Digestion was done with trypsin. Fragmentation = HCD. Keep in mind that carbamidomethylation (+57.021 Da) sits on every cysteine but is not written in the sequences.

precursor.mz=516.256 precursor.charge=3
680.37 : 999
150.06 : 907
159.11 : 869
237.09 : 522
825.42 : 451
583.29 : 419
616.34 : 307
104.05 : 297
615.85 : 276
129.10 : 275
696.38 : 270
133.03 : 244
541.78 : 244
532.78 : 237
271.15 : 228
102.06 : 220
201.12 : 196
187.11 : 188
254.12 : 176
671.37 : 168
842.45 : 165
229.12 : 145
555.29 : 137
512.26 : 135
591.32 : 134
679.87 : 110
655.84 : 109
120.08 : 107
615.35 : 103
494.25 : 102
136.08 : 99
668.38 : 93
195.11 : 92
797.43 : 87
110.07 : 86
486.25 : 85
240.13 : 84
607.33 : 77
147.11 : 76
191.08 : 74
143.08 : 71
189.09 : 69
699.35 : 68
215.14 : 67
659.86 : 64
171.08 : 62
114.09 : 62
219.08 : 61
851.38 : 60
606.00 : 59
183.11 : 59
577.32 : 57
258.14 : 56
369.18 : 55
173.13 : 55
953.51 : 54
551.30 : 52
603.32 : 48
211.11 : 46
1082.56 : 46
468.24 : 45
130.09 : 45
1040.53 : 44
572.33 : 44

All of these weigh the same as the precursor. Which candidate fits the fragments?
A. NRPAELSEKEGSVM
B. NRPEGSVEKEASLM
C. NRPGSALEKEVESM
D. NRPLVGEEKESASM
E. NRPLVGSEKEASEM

C, which is NRPGSALEKEVESM.

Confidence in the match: 99%
Marked peaks: y1 at 150.06, y2 at 237.09, y7 at 851.38, b2 at 271.15, b5 at 512.26, b6 at 583.29, b7 at 696.38, b8 at 825.42, b9 at 953.51, b10 at 1082.56, b10 2+ at 541.78, b11 2+ at 591.32, b12 2+ at 655.84, b13 2+ at 699.35, y2-H2O at 219.08, b2-NH3 at 254.12, b5-H2O at 494.25, b10-H2O 2+ at 532.78, a6 at 555.29, a7 at 668.38, a8 at 797.43, internal EV-CO at 201.12, internal EV-H2O at 211.11, internal EV at 229.12, internal EK-H2O at 240.13, internal EK at 258.14, internal EKEV at 486.25, imm E at 102.06, imm M at 104.05